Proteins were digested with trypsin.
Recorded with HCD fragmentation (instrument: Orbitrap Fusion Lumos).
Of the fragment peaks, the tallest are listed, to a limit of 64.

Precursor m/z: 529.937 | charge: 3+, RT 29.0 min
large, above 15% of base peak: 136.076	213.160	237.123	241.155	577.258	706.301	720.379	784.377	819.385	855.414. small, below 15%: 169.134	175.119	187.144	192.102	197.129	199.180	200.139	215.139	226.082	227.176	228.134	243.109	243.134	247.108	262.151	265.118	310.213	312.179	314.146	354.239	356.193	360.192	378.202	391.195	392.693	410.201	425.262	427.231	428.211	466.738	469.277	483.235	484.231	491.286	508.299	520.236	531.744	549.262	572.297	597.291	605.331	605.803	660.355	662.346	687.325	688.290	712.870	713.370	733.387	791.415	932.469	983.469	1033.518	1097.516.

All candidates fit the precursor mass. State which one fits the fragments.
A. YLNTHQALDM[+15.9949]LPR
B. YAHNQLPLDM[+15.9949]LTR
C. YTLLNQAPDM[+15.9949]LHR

C = YTLLNQAPDM[+15.9949]LHR.

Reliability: very strong, 99%
Fragment annotation: 175.119 (y1), 312.179 (y2), 425.262 (y3), 572.297 (y4), 687.325 (y5), 784.377 (y6), 392.693 (y6++), 855.414 (y7), 428.211 (y7++), 983.469 (y8), 1097.516 (y9), 549.262 (y9++), 605.803 (y10++), 662.346 (y11++), 712.870 (y12++), 265.118 (b2), 378.202 (b3), 491.286 (b4), 605.331 (b5), 733.387 (b6), 508.299 (y4-CH4SO), 720.379 (y6-CH4SO), 791.415 (y7-CH4SO), 483.235 (y8-H2O++), 1033.518 (y9-CH4SO), 597.291 (y10-NH3++), 247.108 (b2-H2O), 360.192 (b3-H2O), 237.123 (a2), 314.146 (internal NQA), 356.193 (internal LNQ), 427.231 (internal LNQA), 469.277 (internal LLNQ), 136.076 (immonium Y), 713.370 (y12++ 13C)